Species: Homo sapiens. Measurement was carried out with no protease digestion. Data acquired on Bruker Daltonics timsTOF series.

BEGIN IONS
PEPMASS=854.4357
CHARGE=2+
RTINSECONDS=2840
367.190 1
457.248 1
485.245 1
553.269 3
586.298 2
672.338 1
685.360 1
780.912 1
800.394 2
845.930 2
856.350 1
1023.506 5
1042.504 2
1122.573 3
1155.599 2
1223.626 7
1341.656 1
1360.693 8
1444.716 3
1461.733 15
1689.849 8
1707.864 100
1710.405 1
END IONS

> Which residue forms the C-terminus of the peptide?
Lysine, symbol K.

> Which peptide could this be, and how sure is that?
{"FVTHTVDELLWGYK": "99%"}

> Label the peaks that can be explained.
367.190 -> y3+ +GYK, 553.269 -> y4+ +W, 1023.506 -> y8+, 1122.573 -> y9+ +V, 1223.626 -> y10+ +T, 1360.693 -> y11+ +H, 1461.733 -> y12+ +T, 780.912 -> y13++ +V, 485.245 -> b4+, 586.298 -> b5+ +T, 685.360 -> b6+ +V, 800.394 -> b7+ +D, 1042.504 -> b9+ +EL, 1155.599 -> b10+ +L, 1341.656 -> b11+ +W, 672.338 -> y11-NH3++, 1444.716 -> y12-NH3+, 457.248 -> a4+, 845.930 -> precursor-NH3++, 1707.864 -> precursor+

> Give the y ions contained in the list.
y3, y4, y8, y9, y10, y11, y12 and y13.

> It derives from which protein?
Lysosome membrane protein 2 (SCARB2, Q14108), residues 168 to 181.

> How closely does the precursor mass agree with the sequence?
Referenced to the computed m/z of 854.4407, the error is -5.8 ppm.

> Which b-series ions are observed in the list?
b4, b5, b6, b7, b9, b10 and b11.